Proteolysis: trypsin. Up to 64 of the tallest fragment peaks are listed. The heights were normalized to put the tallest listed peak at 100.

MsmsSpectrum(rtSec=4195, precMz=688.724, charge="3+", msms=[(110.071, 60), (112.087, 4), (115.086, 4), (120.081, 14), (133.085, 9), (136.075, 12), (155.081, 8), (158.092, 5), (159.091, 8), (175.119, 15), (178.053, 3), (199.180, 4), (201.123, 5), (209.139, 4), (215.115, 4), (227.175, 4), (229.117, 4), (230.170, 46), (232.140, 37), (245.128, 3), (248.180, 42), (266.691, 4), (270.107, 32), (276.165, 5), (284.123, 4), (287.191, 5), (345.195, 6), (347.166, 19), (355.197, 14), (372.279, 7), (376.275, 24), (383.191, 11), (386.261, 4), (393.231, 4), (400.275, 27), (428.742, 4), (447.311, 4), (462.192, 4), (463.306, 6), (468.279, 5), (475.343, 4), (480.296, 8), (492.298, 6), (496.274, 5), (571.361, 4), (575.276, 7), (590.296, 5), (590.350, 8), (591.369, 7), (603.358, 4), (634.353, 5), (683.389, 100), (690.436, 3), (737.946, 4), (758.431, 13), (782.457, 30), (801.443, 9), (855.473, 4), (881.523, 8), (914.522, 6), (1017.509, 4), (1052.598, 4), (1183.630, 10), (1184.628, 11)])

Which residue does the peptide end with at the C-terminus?
Arginine, i.e. R.

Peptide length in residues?
It contains 18 residues.

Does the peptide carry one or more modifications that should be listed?
Yes. To be listed: a TMT 6/10/11-plex tag on the N-terminus.

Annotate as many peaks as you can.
{"y1 +R": 175.119, "y2 +G": 232.140, "y3 +D": 347.166, "y4 +D": 462.192, "y5 +L": 575.276, "y7 +LL": 801.443, "y8 +I": 914.522, "y11 +PGD": 1183.630, "b1 +[+229.1629]-G": 287.191, "b2 +L": 400.275, "b5 +PAD": 683.389, "b6 +V": 782.457, "b7 +V": 881.523, "y1-NH3": 158.092, "y2-NH3": 215.115, "a2": 372.279, "internal PGD": 270.107, "internal PAD": 284.123, "internal PADV": 383.191, "internal PGDIL": 496.274, "immonium R-NH3": 112.087, "whole tag": 230.170, "y11 isotope": 1184.628}

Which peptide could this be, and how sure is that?
[+229.1629]-GLPADVVPGDILLLDDGR (firm)